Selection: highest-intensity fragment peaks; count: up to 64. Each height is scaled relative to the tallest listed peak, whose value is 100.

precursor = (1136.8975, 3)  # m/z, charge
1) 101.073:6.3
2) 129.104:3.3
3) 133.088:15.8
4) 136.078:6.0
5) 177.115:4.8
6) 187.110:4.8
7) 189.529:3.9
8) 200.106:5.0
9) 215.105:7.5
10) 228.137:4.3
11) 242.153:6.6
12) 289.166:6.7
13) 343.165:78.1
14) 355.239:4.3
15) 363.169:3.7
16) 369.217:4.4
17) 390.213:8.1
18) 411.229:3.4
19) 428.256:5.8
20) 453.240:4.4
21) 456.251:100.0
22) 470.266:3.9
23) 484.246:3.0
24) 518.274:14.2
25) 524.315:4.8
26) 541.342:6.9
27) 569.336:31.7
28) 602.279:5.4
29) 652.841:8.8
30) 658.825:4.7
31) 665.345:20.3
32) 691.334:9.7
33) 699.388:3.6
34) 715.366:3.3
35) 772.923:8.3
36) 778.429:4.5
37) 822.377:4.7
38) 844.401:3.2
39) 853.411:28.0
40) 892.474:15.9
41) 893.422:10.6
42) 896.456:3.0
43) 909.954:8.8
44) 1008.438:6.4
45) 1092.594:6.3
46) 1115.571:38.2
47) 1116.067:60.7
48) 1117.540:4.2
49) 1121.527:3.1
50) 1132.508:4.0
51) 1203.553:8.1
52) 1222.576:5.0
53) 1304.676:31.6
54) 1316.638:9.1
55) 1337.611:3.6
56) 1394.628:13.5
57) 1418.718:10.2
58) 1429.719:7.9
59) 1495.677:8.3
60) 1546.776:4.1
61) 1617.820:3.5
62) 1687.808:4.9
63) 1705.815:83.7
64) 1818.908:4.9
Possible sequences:
1. AEKDETDTELALLYAQAQNPDSINIFGATGGR, 90%
Modifications: none; Molecular formula: C146H230N40O54; Explained intensity: 24%; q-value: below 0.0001
Interpreted peaks:
289.166,y3
390.213,y4
518.274,y6
665.345,y7
778.429,y8
892.474,y9
1092.594,y11
1304.676,y13
652.841,y13++
1418.718,y14
1546.776,y15
1617.820,y16
1132.508,b10
1203.553,b11
602.279,b11++
1316.638,b12
658.825,b12++
1429.719,b13
715.366,b13++
363.169,int(YAQ)
428.256,int(SINI)
101.073,Imm-Q
136.078,Imm-Y
Likely co-fragmented peptide: DVQLLPLTGDTLDAMGGTEAEK/2 at m/z 1137.57, with b2 215.105, b3 343.165, b4 456.251, b5 569.336, y7 691.334, y8 822.377, y10 1008.438, y11 1121.527, y12 1222.576, y13 1337.611, y14 1394.628, y15 1495.677, y17 1705.815, y18 1818.908

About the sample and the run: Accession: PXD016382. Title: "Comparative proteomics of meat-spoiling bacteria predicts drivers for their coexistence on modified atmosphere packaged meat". Protein digestion was performed with trypsin. Fragmentation: HCD; instrument: Q Exactive HF-X.